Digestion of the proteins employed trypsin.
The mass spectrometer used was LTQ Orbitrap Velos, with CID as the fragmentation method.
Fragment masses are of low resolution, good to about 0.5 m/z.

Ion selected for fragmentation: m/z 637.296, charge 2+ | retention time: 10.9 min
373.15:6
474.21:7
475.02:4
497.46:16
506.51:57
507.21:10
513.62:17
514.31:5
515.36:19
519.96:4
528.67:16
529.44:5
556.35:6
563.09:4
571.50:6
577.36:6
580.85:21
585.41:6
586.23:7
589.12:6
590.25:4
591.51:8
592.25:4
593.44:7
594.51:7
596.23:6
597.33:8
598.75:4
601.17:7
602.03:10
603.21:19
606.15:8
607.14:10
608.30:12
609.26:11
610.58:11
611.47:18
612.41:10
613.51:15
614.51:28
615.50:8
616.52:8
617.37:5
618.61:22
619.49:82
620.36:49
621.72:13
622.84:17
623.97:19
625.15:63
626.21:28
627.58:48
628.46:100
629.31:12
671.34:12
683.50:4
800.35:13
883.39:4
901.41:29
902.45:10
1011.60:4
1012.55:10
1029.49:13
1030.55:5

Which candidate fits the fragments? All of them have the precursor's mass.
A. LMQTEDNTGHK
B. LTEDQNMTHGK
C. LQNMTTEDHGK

A - LMQTEDNTGHK. Tally of matched b and y ions: 10 for A, 1 for B and 2 for C.

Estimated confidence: 99%
Peak assignments: b(3) = 373.15, b(4) = 474.21, y(9)++ = 515.36, y(5) = 556.35, y(10)++ = 580.85, b(5)-H2O = 585.41, b(5)-NH3 = 586.23, b(5) = 603.21, p-H2O++ = 628.46, y(6) = 671.34, y(7) = 800.35, y(8)-H2O = 883.39, y(8) = 901.41, y(8) 13C = 902.45, y(9) = 1029.49, y(9) 13C = 1030.55